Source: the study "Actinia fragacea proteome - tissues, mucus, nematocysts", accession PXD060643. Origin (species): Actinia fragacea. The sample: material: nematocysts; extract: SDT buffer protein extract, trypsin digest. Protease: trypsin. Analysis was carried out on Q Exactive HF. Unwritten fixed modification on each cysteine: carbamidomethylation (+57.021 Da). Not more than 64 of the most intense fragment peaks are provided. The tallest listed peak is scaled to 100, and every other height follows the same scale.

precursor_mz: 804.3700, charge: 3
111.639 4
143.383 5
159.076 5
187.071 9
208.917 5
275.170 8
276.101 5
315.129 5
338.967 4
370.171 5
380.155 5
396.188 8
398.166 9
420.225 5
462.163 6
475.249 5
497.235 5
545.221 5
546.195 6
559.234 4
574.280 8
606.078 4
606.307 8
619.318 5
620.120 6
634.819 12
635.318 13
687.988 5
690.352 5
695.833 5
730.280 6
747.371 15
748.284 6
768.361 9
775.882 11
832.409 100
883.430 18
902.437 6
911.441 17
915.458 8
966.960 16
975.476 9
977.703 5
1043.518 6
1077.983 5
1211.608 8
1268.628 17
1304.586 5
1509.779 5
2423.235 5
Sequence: GEAGM(+15.99)QGTP(+15.99)GPQGPAGAQGRP(+15.99)GEAGK
Estimated probability: 0.75
Lower-ranked matches: none
Labelled peaks:
111.639 4 <?>
143.383 5 <?>
159.076 5 <a2>
187.071 9 <b2>
208.917 5 <?>
275.170 8 <y3>
276.101 5 <internal M(+15.99)Q>
315.129 5 <b4>
338.967 4 <?>
370.171 5 <?>
380.155 5 <?>
396.188 8 <internal P(+15.99)GPQ>
398.166 9 <b5-64>
420.225 5 <?>
462.163 6 <b5>
475.249 5 <?>
497.235 5 <?>
545.221 5 <?>
546.195 6 <?>
559.234 4 <?>
574.280 8 <y6>
606.078 4 <?>
606.307 8 <y13^2>
619.318 5 <?>
620.120 6 <?>
634.819 12 <y14^2>
635.318 13 <y14^2 13C>
687.988 5 <?>
690.352 5 <?>
695.833 5 <?>
730.280 6 <b8-18>
747.371 15 <y16^2>
748.284 6 <b8>
768.361 9 <?>
775.882 11 <y17^2>
832.409 100 <y18^2>
883.430 18 <?>
902.437 6 <y20-18^2>
911.441 17 <y20^2>
915.458 8 <y9>
966.960 16 <y21-17^2>
975.476 9 <y21^2>
977.703 5 <?>
1043.518 6 <y11>
1077.983 5 <?>
1211.608 8 <y13>
1268.628 17 <y14>
1304.586 5 <b15-64>
1509.779 5 <?>
2423.235 5 <?>